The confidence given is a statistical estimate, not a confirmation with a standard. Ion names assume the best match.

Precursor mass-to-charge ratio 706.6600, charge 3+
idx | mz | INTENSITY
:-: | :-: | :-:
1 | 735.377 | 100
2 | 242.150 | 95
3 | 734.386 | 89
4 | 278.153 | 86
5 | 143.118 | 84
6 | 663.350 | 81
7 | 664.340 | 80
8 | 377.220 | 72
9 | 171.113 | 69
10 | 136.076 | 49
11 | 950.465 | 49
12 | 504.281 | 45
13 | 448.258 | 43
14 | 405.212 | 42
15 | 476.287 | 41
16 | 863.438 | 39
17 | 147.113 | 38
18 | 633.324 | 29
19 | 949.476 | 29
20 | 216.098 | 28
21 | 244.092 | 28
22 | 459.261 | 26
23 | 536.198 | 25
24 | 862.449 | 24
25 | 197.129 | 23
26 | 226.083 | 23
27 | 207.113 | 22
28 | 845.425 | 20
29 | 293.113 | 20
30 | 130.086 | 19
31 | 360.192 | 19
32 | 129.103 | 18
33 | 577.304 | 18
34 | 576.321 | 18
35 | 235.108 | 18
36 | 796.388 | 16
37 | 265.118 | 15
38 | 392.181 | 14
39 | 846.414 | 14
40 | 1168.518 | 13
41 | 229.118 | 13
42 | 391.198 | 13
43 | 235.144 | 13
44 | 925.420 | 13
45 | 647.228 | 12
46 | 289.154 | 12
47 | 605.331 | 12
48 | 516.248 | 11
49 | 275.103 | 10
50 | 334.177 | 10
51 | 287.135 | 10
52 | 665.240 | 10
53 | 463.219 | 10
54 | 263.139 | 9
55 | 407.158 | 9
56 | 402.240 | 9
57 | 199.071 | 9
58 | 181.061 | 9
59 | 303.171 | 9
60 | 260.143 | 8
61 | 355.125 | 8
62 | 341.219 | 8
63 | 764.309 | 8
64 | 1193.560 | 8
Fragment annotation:
147.11: y1
278.15: y2
377.22: y3
448.26: y4
576.32: y5
663.35: y6
734.39: y7
950.47: y9
171.11: b2
242.15: b3
405.21: b4
504.28: b5
633.32: b6
796.39: b7
925.42: b8
1168.52: b10
129.10: y1-H2O
130.09: y1-NH3
260.14: y2-H2O
360.19: y3-NH3
845.43: y8-H2O
143.12: a2
476.29: a5
605.33: a6
207.11: int(AY-CO)
216.10: int(SQ)
226.08: int(EN-H2O)
229.12: int(VE)
235.11: int(AY)
235.14: int(YV-CO)
244.09: int(EN)
263.14: int(YV)
265.12: int(EY-CO)
275.10: int(EY-H2O)
287.14: int(ASQ)
293.11: int(EY)
334.18: int(AYV)
392.18: int(YVE)
407.16: int(YEN)
463.22: int(AYVE)
536.20: int(EYEN)
136.08: Imm-Y
Interpretation: GLAYVEYENESQ(deam)ASQAVMK
Confidence: 45%
Next best: GLAYVEYEN(deam)ESQASQAVMK (30%); GLAYVEYENESQASQ(deam)AVMK (20%)
The doubt is over which residue is modified.
Precursor neutral mass: 2116.958 Da

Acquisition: The sample comes from Homo sapiens. Digestion was done with trypsin. Precursor fragmentation: HCD.